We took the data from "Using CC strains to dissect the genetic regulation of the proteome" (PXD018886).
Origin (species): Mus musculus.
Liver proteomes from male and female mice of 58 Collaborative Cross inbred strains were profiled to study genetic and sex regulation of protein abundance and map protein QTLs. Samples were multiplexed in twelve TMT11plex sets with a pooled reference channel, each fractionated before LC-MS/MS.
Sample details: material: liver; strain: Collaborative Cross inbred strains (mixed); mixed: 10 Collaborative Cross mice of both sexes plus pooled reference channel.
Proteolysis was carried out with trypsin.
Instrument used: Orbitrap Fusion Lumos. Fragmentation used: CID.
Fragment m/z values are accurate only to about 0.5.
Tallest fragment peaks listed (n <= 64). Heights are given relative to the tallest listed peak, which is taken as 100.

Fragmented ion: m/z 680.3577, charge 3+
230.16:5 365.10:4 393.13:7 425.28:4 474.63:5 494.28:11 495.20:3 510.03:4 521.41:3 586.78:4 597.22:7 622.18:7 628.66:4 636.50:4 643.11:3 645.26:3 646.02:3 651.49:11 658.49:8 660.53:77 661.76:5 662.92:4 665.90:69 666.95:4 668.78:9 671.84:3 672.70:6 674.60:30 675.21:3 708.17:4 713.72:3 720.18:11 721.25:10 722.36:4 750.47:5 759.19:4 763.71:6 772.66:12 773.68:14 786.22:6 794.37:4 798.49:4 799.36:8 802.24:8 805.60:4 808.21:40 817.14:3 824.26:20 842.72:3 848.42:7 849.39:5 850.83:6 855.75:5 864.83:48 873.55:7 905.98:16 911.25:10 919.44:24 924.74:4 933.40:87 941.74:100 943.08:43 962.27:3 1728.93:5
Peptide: unassigned
Observed mass: 2038.051 Da